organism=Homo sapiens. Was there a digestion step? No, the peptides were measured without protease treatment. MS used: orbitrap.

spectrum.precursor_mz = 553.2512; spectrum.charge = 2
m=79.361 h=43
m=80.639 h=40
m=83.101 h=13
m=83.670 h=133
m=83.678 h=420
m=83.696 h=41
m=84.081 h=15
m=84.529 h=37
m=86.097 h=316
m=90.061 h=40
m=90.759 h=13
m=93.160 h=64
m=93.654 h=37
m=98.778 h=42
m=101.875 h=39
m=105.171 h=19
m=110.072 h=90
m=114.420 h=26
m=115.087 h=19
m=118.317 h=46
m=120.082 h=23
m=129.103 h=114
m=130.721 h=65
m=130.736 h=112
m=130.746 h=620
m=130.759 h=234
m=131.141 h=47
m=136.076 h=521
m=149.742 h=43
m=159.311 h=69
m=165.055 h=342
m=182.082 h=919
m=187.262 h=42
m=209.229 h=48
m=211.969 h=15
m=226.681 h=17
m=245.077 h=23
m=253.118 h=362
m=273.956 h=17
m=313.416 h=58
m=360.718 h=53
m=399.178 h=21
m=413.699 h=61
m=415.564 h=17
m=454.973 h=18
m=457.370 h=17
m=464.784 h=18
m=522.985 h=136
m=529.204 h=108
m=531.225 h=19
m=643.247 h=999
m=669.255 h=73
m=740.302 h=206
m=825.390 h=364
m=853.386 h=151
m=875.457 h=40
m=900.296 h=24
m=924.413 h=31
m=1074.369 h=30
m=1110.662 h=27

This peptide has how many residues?
9 residues.

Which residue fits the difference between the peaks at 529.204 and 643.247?
The match is asparagine (N): gap 114.043, residue mass 114.043.

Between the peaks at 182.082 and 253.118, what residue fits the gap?
Gap 71.036: alanine (A), residue mass 71.037.

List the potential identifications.
DEFHNPLAY
Probability: 0.99
Runners-up: nothing close

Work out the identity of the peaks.
86.097 L/I immonium, 110.072 H immonium, 120.082 F immonium, 136.076 Y immonium, 182.082 y1, 245.077 b2, 253.118 y2, 399.178 int(FHN), 529.204 b4, 643.247 b5, 740.302 b6, 825.390 a7, 853.386 b7, 924.413 b8

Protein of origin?
Pre-mRNA-splicing factor ATP-dependent RNA helicase PRP16 (DHX38, Q92620), residues 334 to 342.

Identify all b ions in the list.
b2, b4, b5, b6, b7 and b8.